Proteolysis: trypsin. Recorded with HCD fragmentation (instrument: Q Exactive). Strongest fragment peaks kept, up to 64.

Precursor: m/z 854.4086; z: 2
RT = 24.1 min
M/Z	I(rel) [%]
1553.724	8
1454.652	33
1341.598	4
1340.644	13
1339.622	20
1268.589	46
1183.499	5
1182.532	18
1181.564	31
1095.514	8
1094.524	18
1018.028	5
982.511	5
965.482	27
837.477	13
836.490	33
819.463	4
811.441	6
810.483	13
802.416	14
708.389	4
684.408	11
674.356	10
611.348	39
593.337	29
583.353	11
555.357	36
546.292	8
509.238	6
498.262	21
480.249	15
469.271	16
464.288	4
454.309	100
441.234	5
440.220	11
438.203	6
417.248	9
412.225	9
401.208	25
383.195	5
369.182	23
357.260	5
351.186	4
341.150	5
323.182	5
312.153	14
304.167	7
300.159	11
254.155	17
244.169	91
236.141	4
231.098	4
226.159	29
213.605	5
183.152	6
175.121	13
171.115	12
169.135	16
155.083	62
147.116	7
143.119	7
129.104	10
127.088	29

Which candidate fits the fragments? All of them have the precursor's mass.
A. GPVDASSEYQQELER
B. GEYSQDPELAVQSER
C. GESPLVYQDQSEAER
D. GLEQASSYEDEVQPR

A, peptide GPVDASSEYQQELER.

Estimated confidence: 0.99
What each peak is:
* 127.09 = a2+
* 155.08 = b2+
* 175.12 = y1+
* 226.16 = a3+
* 236.14 = b3-H2O+
* 254.16 = b3+
* 304.17 = y2+
* 369.18 = b4+
* 383.20 = PVDA internal
* 412.23 = a5+
* 417.25 = y3+
* 440.22 = b5+
* 509.24 = b6-H2O+
* 546.29 = y4+
* 674.36 = y5+
* 802.42 = y6+
* 965.48 = y7+
* 1094.52 = y8+
* 1181.56 = y9+
* 1268.59 = y10+
* 1339.62 = y11+
* 1454.65 = y12+
* 1553.72 = y13+